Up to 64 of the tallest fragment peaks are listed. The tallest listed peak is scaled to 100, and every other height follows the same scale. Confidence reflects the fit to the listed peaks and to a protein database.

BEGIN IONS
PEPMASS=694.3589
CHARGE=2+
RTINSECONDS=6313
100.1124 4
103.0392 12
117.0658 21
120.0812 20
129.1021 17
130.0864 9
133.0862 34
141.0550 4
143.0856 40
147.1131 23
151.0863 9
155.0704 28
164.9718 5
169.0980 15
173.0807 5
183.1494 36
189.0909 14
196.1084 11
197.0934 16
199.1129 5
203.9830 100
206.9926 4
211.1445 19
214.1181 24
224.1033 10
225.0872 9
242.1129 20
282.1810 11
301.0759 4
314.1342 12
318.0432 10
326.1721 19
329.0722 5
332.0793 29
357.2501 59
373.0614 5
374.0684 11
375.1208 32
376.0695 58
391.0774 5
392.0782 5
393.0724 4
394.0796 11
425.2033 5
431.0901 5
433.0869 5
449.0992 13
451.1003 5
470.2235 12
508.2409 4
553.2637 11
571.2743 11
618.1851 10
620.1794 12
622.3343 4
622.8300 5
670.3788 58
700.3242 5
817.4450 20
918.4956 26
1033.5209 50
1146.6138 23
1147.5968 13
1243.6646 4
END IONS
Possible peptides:
1) (cam)-SPIDTFPTDPIK (prob. 80%)
Measured neutral mass: 1386.703 Da
Interpreted peaks: 357.2501 y3, 670.3788 y6, 1033.5209 y9, 918.4956 y8, 214.1181 a2, 147.1131 y1, 1146.6138 y10, 117.0658 a1, 242.1129 b2, 817.4450 y7, 120.0812 immonium F, 326.1721 int PID, 129.1021 y1-18, 314.1342 int PTD, 470.2235 b4, 553.2637 b5-18, 571.2743 b5, 224.1033 b2-18, 130.0864 y1-17, 622.8300 y11(2+) isotope, 1243.6646 y11, 622.3343 y11(2+)

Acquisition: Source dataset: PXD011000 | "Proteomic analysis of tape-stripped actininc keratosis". Material from Homo sapiens was analysed. Conditions of this sample: material: skin stratum corneum (tape strip); clinical group: normal skin. Proteins were subjected to digestion with trypsin. Instrument: Q Exactive, HCD.